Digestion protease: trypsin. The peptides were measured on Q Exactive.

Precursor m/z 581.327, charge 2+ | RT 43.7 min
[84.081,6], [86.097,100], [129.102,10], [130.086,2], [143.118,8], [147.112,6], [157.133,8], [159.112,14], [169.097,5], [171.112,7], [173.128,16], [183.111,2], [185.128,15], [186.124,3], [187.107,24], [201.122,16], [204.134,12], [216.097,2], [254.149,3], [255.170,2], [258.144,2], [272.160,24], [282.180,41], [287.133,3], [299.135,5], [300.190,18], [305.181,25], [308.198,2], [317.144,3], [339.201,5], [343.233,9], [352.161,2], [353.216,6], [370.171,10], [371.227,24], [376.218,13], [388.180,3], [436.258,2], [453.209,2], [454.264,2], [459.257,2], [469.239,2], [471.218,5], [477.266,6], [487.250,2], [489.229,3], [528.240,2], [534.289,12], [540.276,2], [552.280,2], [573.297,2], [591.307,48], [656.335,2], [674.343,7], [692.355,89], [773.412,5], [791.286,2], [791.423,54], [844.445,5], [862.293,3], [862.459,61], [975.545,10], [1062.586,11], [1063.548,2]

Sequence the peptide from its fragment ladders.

The precursor at m/z 581.327 with charge 2+ has a neutral mass of 1160.639 Da.

y-ion series, C-terminus onward, starting at 19.018 (water plus a proton):
y1 147.112: +128.094 = K
y2 204.134: +57.022 = G
y3 305.181: +101.047 = T
y4 376.218: +71.037 = A
y5 477.266: +101.048 = T
y6 534.289: +57.023 = G
y7 591.307: +57.018 = G
y8 692.355: +101.048 = T
y9 791.423: +99.068 = V
y10 862.459: +71.036 = A
y11 975.545: +113.086 = L/I
Remaining mass between the last y ion and MH+: 186.10 = maybe S + V; order not shown

We read the b series from the N-terminus, starting from a proton (1.007):
b2 187.107: +186.100 = maybe S + V; order not shown
b3 300.190: +113.083 = L/I
b4 371.227: +71.037 = A

Reading, N- to C-terminus: [gap 186.100]LAVTGGTATGK (unresolved stretches are given as masses). Leu and Ile weigh the same, so both are written L.

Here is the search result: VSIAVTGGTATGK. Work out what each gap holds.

VS accounts for the 186.100 gap (calc. 186.100).
Calculated mass 1160.640 Da; observed 1160.639 Da.

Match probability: 0.99
What each peak is: y_1 +K (147.112); y_2 +G (204.134); y_3 +T (305.181); y_4 +A (376.218); y_5 +T (477.266); y_6 +G (534.289); y_7 +G (591.307); y_8 +T (692.355); y_9 +V (791.423); y_10 +A (862.459); y_11 +I (975.545); b_2 +VS (187.107); b_3 +I (300.190); b_4 +A (371.227); y_1-H2O (129.102); y_1-NH3 (130.086); y_2-H2O (186.124); y_5-H2O (459.257); y_7-H2O (573.297); y_8-H2O (674.343); y_9-H2O (773.412); y_10-H2O (844.445); b_2-H2O (169.097); b_3-H2O (282.180); b_4-H2O (353.216); a_2 (159.112); a_4 (343.233); internal-AV-CO (143.118); internal-IA-CO (157.133); internal-AV (171.112); internal-SI-CO (173.128); internal-SI-H2O (183.111); internal-IA (185.128); internal-SI (201.122); internal-TGG (216.097); internal-SIA-H2O (254.149); internal-VTG (258.144); internal-SIA (272.160); internal-GGTA (287.133); internal-TGGT (317.144); imm(K-NH3) (84.081); imm(L/I) (86.097)